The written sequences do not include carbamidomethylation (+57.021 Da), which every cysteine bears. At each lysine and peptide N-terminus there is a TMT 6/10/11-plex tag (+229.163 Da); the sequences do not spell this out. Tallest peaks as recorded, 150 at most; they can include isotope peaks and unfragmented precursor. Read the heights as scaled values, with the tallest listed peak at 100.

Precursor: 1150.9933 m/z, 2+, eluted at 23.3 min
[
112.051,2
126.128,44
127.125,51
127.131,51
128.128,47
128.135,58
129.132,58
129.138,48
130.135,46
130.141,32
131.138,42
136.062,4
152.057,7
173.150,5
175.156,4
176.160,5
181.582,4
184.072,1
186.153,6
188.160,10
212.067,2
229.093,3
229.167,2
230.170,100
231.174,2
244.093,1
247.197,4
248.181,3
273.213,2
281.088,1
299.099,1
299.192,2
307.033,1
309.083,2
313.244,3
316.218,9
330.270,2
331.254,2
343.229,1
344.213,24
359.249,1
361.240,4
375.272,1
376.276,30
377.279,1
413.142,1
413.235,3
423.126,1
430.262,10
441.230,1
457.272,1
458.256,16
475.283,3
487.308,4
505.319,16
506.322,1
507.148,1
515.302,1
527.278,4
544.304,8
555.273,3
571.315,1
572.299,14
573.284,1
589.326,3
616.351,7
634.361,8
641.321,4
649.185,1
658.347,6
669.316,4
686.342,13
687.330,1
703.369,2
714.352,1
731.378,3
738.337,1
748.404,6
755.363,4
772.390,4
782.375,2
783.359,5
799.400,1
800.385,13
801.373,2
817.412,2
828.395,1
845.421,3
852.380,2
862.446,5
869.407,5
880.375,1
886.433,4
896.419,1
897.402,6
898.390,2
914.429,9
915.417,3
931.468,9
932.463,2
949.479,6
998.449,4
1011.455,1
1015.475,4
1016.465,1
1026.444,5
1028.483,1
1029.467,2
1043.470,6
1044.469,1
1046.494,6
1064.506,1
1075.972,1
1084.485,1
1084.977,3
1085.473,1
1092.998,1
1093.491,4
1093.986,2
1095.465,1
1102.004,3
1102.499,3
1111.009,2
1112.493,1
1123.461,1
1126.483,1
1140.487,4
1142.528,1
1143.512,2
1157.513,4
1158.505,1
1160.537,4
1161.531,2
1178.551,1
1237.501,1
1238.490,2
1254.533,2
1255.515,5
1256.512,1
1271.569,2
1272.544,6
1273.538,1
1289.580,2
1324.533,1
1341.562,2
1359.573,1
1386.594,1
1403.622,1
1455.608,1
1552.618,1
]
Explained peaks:
ion	m/z
reporter ion	126.128
reporter ion	127.125
reporter ion	127.131
reporter ion	128.128
reporter ion	128.135
reporter ion	129.132
reporter ion	129.138
reporter ion	130.135
reporter ion	130.141
reporter ion	131.138
int. NN	229.093
whole tag	230.170
whole tag 13C	231.174
int. NE	244.093
a1	316.218
b1	344.213
y1-NH3	359.249
y1	376.276
y1 13C	377.279
a2	430.262
b2-NH3	441.230
b2	458.256
y2-H2O	487.308
y2	505.319
y2 13C	506.322
a3	544.304
b3-NH3	555.273
b3	572.299
y3-H2O	616.351
y3	634.361
a4	658.347
b4-NH3	669.316
b4	686.342
y4-NH3	731.378
y4	748.404
a5	772.390
b5-H2O	782.375
b5-NH3	783.359
b5	800.385
y5-NH3	845.421
y5	862.446
a6	886.433
b6-H2O	896.419
b6-NH3	897.402
b6	914.429
y6-H3PO4	931.468
y6-H3PO4 13C	932.463
a7	1015.475
b7-NH3	1026.444
b7	1043.470
b7 13C	1044.469
y7-H3PO4	1046.494
prec-H3PO4^2+	1102.004
prec-H3PO4^2+ 13C	1102.499
b8-NH3	1140.487
b8	1157.513
y8-H3PO4	1160.537
y8-H3PO4 13C	1161.531
b9-H2O	1254.533
b9-NH3	1255.515
b9-NH3 13C	1256.512
b9	1272.544
b9 13C	1273.538
y9-H3PO4	1289.580
b10-H3PO4	1341.562
y10-H3PO4	1403.622
b11-H3PO4	1455.608
Candidates, best first:
1. NNNNNNENDS[Phospho]NNEEK (confidence 0.99)
PTMs: phosphorylation on S10
Mass error: +0.5 ppm
Explained intensity: 83%
Backbone bonds with an ion: 14 of 14
Source protein: Kelch domain-containing protein, putative (PF3D7_1468100, Q8IKF6)
Protein positions: 1428-1442
Precursor neutral mass: 2299.972 Da
Stretches of unproven order: none

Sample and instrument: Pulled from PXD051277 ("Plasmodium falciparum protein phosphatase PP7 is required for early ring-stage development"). The biological source of the sample is Plasmodium falciparum 3D7. The sample: strain: 3D7 DiCre PP7-HA:loxP; material: schizonts (saponin-lysed parasite pellet); medium: RPMI 1640 with Albumax II in human erythrocytes; extract: SMOAC phosphopeptide enrichment, basic reversed-phase fractionation; tmt channels: vehicle (DMSO) vs rapamycin-induced PP7 disruption, 5 each; fraction: fraction 4. Protease for the digest: trypsin. The mass spectrometer used was Orbitrap Eclipse, with HCD as the fragmentation method.